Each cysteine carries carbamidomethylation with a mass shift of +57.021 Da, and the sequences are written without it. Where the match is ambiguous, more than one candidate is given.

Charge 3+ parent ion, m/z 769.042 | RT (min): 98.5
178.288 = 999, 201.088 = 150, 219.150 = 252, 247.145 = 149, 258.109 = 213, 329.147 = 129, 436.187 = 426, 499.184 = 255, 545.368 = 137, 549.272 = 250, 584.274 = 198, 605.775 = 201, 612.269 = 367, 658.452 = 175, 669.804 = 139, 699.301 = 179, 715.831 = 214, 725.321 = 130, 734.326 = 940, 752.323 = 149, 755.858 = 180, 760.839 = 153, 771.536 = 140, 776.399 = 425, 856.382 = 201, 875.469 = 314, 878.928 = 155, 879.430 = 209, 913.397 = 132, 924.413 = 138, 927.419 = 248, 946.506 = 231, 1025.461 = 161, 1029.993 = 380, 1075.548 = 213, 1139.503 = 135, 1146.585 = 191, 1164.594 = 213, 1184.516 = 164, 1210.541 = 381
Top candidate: FVPMFGM(+15.99)YGLAEAVNLLCEK (confidence 50%); else FVPM(+15.99)FGMYGLAEAVNLLCEK (confidence 40%)
The doubt is over which residue is modified.
Source protein: Uncharacterized protein YjjI (yjjI, P37342) | Observed mass: 2304.104 Da
Interpreted peaks for the leading candidate: 219.150 is a2+ | 247.145 is b2+ | 436.187 is y3+ | 549.272 is y4+ | 776.399 is y6+ | 875.469 is y7+ | 946.506 is y8+ | 1029.993 is y18++ | 1075.548 is y9+ | 1146.585 is y10+

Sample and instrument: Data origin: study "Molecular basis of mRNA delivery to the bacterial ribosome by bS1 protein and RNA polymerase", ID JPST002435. Organism of origin: Escherichia coli. The sample: fraction: peptide SEC fraction 7. Enzymatic digestion was performed using trypsin. Acquired on Orbitrap Fusion Lumos with HCD.